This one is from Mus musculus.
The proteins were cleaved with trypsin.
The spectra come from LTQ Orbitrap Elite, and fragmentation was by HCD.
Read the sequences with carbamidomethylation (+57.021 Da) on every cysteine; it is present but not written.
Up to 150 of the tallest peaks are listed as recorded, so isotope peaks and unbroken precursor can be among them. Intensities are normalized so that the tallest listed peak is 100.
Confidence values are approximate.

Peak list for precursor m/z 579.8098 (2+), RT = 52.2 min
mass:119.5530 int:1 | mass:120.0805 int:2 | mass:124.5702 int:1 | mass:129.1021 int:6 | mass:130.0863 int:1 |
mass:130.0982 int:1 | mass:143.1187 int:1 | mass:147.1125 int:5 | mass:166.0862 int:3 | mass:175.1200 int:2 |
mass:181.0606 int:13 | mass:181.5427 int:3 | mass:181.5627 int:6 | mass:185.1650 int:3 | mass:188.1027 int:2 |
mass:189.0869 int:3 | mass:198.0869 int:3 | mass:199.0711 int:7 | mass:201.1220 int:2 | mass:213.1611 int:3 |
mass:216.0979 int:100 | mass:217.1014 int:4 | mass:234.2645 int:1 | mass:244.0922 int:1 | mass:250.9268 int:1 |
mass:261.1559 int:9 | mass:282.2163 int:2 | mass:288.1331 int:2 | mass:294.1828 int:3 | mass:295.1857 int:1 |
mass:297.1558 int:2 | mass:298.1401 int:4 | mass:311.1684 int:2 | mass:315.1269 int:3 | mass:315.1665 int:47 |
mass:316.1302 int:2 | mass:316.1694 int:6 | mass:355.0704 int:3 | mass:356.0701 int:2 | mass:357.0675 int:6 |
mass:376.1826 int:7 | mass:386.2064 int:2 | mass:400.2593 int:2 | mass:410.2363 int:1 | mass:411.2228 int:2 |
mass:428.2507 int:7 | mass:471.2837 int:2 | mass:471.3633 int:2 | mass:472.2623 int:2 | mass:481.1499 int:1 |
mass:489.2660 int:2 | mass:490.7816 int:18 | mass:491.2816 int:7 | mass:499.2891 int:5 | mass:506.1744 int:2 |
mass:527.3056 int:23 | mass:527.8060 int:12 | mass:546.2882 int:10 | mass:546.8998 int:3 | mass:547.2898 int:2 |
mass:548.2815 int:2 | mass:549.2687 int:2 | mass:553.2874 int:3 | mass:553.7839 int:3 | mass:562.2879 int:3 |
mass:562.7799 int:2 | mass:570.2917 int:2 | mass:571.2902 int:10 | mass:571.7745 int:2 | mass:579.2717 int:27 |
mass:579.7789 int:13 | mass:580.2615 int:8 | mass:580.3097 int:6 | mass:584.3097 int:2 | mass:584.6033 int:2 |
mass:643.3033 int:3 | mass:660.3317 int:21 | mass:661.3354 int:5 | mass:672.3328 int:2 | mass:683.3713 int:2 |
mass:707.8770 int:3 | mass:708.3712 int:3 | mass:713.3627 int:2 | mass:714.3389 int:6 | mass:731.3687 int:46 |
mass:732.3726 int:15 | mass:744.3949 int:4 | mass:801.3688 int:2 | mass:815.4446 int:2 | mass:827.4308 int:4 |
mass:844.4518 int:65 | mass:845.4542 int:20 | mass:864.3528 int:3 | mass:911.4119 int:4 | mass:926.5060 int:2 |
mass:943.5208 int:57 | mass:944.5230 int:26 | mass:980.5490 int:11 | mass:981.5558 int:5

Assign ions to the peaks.
y1 (147.1125) | y2 (261.1559) | y3 (376.1826) | y4 (489.2660) | y5 (546.2882) | y6 (660.3317) | y7 (731.3687) | y8 (844.4518) | y9 (943.5208) | y9 2+ (472.2623) | b2 (216.0979) | b3 (315.1665) | b4 (428.2507) | b5 (499.2891) | y1-H2O (129.1021) | y1-NH3 (130.0863) | y6-NH3 (643.3033) | y7-H2O (713.3627) | y7-NH3 (714.3389) | y8-NH3 (827.4308) | b2-H2O (198.0869) | b2-NH3 (199.0711) | b3-H2O (297.1558) | b3-NH3 (298.1401) | b4-H2O (410.2363) | b4-NH3 (411.2228) | a2 (188.1027) | prec-NH3 2+ (571.2902) | VL-CO internal (185.1650) | VL internal (213.1611) | b2 isotope (217.1014) | b3 isotope (316.1694) | y5 isotope (547.2898) | y6 isotope (661.3354) | y7 isotope (732.3726) | y8 isotope (845.4542) | y9 isotope (944.5230)

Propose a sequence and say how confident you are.
SQVLANGLDNK (almost certain, 99%)

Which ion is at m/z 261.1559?
m/z 261.1559 corresponds to y2, i.e. the last 2 residues (NK), charge 1+.